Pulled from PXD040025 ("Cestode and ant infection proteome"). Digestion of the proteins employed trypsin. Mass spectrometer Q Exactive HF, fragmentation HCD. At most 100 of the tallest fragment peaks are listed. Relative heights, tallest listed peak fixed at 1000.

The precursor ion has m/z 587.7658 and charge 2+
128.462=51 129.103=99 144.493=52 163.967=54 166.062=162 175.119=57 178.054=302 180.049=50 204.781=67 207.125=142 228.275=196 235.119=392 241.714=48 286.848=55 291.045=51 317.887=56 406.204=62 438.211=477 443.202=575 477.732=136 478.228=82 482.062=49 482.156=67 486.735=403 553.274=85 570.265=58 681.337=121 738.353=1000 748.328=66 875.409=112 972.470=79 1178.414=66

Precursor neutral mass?
It is 1173.517 Da, since (m/z − 1.00728) × 2 gives that value.

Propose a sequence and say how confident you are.
1) SDPHGQFSSGR, probability 0.99

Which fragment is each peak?
175.119 y1, 207.125 int PH-CO, 235.119 int PH, 406.204 y4, 438.211 y8++, 477.732 y9-H2O++, 478.228 y9-NH3++, 486.735 y9++, 553.274 y5, 681.337 y6, 738.353 y7, 875.409 y8, 972.470 y9